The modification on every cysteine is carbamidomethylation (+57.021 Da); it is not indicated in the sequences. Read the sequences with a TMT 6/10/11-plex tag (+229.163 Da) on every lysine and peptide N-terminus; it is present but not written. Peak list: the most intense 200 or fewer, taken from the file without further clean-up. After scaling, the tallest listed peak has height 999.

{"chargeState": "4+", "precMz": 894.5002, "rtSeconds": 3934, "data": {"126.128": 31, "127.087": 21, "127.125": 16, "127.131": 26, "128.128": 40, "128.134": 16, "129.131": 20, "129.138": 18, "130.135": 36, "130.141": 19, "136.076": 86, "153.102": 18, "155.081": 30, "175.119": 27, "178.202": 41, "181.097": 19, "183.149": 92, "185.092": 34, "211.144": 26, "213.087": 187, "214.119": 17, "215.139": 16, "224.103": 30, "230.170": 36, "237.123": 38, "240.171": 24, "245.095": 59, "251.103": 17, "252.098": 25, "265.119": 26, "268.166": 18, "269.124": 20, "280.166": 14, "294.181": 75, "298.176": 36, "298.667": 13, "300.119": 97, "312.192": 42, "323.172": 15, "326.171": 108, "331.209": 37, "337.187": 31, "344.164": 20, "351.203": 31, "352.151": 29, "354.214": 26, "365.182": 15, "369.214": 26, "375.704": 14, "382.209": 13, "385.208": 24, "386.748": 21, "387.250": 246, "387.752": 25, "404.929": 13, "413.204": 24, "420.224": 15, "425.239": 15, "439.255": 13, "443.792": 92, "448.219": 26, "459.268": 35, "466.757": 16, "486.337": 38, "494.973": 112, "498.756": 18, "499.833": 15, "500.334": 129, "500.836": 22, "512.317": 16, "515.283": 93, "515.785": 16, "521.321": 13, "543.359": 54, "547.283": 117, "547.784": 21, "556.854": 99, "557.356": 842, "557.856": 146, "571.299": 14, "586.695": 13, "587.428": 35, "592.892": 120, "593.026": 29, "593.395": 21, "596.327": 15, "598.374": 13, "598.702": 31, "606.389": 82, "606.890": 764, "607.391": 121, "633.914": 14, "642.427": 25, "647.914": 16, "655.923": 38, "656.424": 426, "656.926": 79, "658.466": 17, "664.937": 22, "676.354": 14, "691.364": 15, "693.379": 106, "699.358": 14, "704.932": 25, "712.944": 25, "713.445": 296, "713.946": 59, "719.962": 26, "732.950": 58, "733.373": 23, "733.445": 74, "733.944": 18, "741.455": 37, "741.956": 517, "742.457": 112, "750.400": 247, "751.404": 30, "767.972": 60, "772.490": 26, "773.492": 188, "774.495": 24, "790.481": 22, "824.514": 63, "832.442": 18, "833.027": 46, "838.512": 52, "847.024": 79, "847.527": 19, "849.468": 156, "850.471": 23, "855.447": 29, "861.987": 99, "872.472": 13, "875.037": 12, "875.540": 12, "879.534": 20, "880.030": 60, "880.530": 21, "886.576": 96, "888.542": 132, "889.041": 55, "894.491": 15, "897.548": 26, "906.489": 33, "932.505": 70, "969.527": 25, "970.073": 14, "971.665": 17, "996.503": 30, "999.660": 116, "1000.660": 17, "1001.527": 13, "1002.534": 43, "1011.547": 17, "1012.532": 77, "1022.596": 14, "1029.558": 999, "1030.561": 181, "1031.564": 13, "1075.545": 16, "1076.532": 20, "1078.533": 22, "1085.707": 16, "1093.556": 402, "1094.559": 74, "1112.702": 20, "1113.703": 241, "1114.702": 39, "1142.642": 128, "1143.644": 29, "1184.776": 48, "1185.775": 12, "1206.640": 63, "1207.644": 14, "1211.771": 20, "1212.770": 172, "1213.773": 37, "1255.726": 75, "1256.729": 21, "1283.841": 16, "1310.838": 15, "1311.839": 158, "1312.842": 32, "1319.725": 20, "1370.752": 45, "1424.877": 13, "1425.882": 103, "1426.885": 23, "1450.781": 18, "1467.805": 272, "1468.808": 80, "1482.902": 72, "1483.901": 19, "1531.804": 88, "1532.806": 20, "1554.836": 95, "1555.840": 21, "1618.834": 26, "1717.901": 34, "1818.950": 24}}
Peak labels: reporter ion (126.128); GP-CO internal (127.087); reporter ion (127.125); reporter ion (127.131); reporter ion (128.128); reporter ion (128.134); reporter ion (129.131); reporter ion (129.138); reporter ion (130.135); reporter ion (130.141); imm Y (136.076); GP internal (155.081); y(1) (175.119); PI-CO internal (183.149); SP internal (185.092); PI internal (211.144); PD internal (213.087); NV internal (214.119); IT internal (215.139); cleaved tag (230.170); TY-CO internal (237.123); PM(+15.99) internal (245.095); YS internal (251.103); TY internal (265.119); GPI internal (268.166); NGP internal (269.124); PIT-H2O internal (294.181); y(5)(2+) (298.667); SPD internal (300.119); PIT internal (312.192); PDI internal (326.171); y(3) (331.209); PM(+15.99)V internal (344.164); TYS internal (352.151); GPIT internal (369.214); y(7)(2+) (375.704); NGPI internal (382.209); b(3)(2+) (387.250); b(3)(2+) M+1 (387.752); SPDI internal (413.204); y(8)(2+) (425.239); PDIL internal (439.255); b(4)(2+) (443.792); y(4) (459.268); y(9)-CH4SO(2+) (466.757); y(9)(2+) (498.756); b(5)(2+) (500.334); b(5)(2+) M+1 (500.836); y(10)-CH4SO(2+) (515.283); y(10)-CH4SO(2+) M+1 (515.785); y(10)(2+) (547.283); y(10)(2+) M+1 (547.784); b(6)(2+) (557.356); b(6)(2+) M+1 (557.856); b(1) (587.428); y(5) (596.327); b(7)-NH3(2+) (598.374); b(7)(2+) (606.890); b(7)(2+) M+1 (607.391); b(8)-NH3(2+) (647.914); b(8)(2+) (656.424); b(8)(2+) M+1 (656.926); b(2) (658.466); y(6)-NH3 (676.354); y(6) (693.379); b(9)-NH3(2+) (704.932); b(9)(2+) (713.445); b(9)(2+) M+1 (713.946); b(10)-H2O(2+) (732.950); y(7)-NH3 (733.373); b(10)-NH3(2+) (733.445); b(10)-NH3(2+) M+1 (733.944); b(10)(2+) (741.956); b(10)(2+) M+1 (742.457); y(7) (750.400); y(7) M+1 (751.404); b(3) (773.492); b(3) M+1 (774.495); b(11)(2+) (790.481); y(8)-NH3 (832.442); b(12)-NH3(2+) (838.512); b(12)(2+) (847.024); b(12)(2+) M+1 (847.527); y(8) (849.468); y(8) M+1 (850.471); b(4) (886.576); b(13)-H2O(2+) (888.542); b(13)-H2O(2+) M+1 (889.041); b(13)(2+) (897.548); y(9)-CH4SO (932.505); b(14)-H2O(2+) (970.073); a(5) (971.665); y(9) (996.503); b(5) (999.660); b(5) M+1 (1000.660); b(15)(2+) (1022.596); y(10)-CH4SO (1029.558); y(10)-CH4SO M+1 (1030.561); y(10)-CH4SO M+2 (1031.564); y(10)-NH3 (1076.532); a(6) (1085.707); y(10) (1093.556); y(10) M+1 (1094.559); b(6) (1113.703); b(6) M+1 (1114.702); y(11)-CH4SO (1142.642); y(11)-CH4SO M+1 (1143.644); a(7) (1184.776); a(7) M+1 (1185.775); y(11) (1206.640); y(11) M+1 (1207.644); b(7) (1212.770); b(7) M+1 (1213.773); y(12)-CH4SO (1255.726); y(12)-CH4SO M+1 (1256.729); a(8) (1283.841); b(8) (1311.839); b(8) M+1 (1312.842); y(12) (1319.725); y(13)-CH4SO (1370.752); b(9) (1425.882); b(9) M+1 (1426.885); y(14)-CH4SO (1467.805); y(14)-CH4SO M+1 (1468.808); b(10) (1482.902); b(10) M+1 (1483.901); y(14) (1531.804); y(14) M+1 (1532.806); y(15)-CH4SO (1554.836); y(15)-CH4SO M+1 (1555.840); y(15) (1618.834); y(16)-CH4SO (1717.901); y(17)-CH4SO (1818.950)
Putative peptide: KADIINVVNGPITYSPDILPM(+15.99)VGPHQGVR (prob. 0.99)
Modifications: oxidation on M21; Theoretical neutral mass: 3573.9747 Da; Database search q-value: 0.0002; Measured neutral mass: 3573.972 Da; Order taken from the database: P16-D17, G27-V28

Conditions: Sampled organism(s): Mus musculus. Sample conditions: run type: fraction series; material: liver; genotype: Hlcs floxed; time: 24 h fasted; tmt mix: eGFP-injected control and iCre-injected Hlcs liver knockout; fraction: 12. For digestion, trypsin was used. Run on Orbitrap Fusion Lumos, fragmented with HCD.